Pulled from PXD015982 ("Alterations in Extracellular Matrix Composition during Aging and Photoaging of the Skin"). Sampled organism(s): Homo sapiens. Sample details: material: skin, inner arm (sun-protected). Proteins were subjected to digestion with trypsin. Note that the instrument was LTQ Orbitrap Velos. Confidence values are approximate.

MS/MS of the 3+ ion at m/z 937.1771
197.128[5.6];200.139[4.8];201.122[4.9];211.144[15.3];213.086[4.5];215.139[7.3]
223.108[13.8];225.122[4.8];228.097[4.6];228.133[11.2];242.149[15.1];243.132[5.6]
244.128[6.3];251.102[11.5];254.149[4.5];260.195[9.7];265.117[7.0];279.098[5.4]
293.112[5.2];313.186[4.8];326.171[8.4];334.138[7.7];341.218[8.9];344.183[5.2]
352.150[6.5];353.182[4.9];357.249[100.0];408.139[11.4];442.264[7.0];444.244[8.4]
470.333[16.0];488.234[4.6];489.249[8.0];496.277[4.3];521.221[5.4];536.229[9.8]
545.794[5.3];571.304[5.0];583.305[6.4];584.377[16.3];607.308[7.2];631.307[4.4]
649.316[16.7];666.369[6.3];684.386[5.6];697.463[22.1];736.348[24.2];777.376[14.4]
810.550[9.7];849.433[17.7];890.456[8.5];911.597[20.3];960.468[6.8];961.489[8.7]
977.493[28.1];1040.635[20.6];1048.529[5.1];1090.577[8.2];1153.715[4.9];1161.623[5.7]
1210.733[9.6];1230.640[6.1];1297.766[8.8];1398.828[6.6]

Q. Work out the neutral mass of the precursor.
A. 2808.509 Da, where the mass equals 3 times (m/z − 1.00728).

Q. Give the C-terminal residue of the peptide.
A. K, that is, lysine.

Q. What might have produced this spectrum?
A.
1. SIKDYELQLASYTSGLETLLNIPIK (very strong, 99%)

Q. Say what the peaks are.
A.
197.128 → int TL-H2O
200.139 → int LN-CO
201.122 → b2
211.144 → int IP
215.139 → int TL
223.108 → int SY-CO
225.122 → int EL-H2O
228.133 → int LN
242.149 → int LQ
243.132 → int EL
244.128 → int KD
251.102 → int SY
260.195 → y2
265.117 → int YT
279.098 → int DY
293.112 → int YE
313.186 → int QLA
326.171 → int LET-H2O
334.138 → int SYT-H2O
341.218 → int LLN
344.183 → int LET
352.150 → int SYT
357.249 → y3
408.139 → int DYE
442.264 → int TLLN
444.244 → b4
470.333 → y4
489.249 → b8++
521.221 → int DYEL
545.794 → b9++
584.377 → y5
607.308 → b5
697.463 → y6
736.348 → b6
810.550 → y7
849.433 → b7
911.597 → y8
960.468 → b8-NH3
977.493 → b8
1040.635 → y9
1048.529 → b19-NH3++
1090.577 → b9
1153.715 → y10
1161.623 → b10
1210.733 → y11
1230.640 → b11-H2O
1297.766 → y12
1398.828 → y13

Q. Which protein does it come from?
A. Desmoplakin (DSP, P15924), residues 957 to 981.

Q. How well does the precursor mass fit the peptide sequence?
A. Calculated m/z: 937.1793; error: -2.3 ppm.